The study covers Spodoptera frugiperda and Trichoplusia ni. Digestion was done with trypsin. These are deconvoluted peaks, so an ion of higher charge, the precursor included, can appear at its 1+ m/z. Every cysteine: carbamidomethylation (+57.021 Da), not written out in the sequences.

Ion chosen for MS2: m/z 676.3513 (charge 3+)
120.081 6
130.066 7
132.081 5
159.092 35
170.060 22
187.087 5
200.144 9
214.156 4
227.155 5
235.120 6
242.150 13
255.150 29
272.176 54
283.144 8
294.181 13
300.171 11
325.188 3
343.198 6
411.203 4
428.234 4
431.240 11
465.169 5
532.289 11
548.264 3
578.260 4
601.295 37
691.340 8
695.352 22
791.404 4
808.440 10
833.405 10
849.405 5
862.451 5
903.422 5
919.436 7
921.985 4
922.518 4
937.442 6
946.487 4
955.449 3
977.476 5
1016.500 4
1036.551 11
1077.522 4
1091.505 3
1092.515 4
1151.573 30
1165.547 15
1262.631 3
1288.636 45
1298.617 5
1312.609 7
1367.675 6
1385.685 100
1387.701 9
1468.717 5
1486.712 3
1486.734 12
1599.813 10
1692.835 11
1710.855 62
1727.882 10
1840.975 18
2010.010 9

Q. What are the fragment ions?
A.
294.181	y2 +FK
431.240	y3 +H
532.289	y4 +T
695.352	y5 +Y
808.440	y6 +I
1036.551	y8 +DL
1151.573	y9 +D
1288.636	y10 +H
1385.685	y11 +P
1486.734	y12 +T
1599.813	y13 +L
1727.882	y14 +Q
1840.975	y15 +L
300.171	b2 +WL
428.234	b3 +Q
791.404	y6-NH3
1367.675	y11-H2O
1468.717	y12-H2O
1710.855	y14-NH3
411.203	b3-NH3
272.176	a2
214.156	internal-LQ-CO
235.120	internal-PH
242.150	internal-LQ
325.188	internal-QLT-H2O
343.198	internal-QLT
578.260	internal-PHDDL
691.340	internal-PHDDLI
120.081	immonium F
159.092	immonium W

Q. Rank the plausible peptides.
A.
#1 WLQLTPHDDLIYTHFK (0.99)

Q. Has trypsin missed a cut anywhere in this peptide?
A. No, none.

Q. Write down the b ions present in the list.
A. b2 and b3.